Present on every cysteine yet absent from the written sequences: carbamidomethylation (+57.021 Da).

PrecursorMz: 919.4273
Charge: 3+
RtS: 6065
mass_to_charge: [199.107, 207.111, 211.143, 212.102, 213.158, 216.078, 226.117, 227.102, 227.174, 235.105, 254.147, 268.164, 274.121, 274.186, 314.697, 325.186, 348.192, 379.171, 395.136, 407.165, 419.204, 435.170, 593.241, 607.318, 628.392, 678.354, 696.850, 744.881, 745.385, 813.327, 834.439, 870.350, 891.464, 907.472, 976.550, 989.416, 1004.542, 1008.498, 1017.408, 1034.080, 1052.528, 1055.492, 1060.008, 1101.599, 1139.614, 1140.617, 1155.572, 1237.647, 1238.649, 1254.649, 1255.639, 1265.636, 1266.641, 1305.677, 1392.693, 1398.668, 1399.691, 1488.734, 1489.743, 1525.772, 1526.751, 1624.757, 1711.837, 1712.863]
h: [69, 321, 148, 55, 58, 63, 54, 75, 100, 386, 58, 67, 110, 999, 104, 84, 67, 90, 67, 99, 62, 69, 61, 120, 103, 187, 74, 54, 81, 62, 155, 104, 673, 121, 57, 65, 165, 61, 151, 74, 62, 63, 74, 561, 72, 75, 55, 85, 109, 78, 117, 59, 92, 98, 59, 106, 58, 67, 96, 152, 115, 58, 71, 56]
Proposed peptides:
1. YALCMPDGHWGYGFPIGGVAAFDVR | almost certain, 99%
Calculated mass: 2755.2675 Da
Matched intensity: 56%
Taxon: Nitrospira moscoviensis
Order not shown by the fragments: Y1-A2, C4-H9, G11-Y12, G13-F14, G18-V19, A21-D23, V24-R25
Assignments: 207.111 is a2, 211.143 is int. PI, 235.105 is b2, 268.164 is int. PIG, 274.121 is int. LC, 274.186 is y2, 325.186 is int. PIGG, 348.192 is b3, 407.165 is int. PDGH, 593.241 is int. PDGHW, 607.318 is y5, 678.354 is y6, 834.439 is y8, 891.464 is y9, 1004.542 is y10, 1101.599 is y11, 1305.677 is y13, 1525.772 is y15, 1711.837 is y16

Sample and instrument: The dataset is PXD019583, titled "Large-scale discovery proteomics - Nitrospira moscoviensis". Biological source: Nitrospira moscoviensis. Sample conditions: run type: fraction series; strain: M-1; genome: NZ_CP011801.1; material: cells; medium: NOB mineral salts medium with nitrite; setting: membrane bioreactor, steady state; extract: soluble protein fraction, high pH reversed-phase fractionated; fraction: high pH fraction 8. The protein sample was treated with trypsin for digestion. Analysis was carried out on Q Exactive.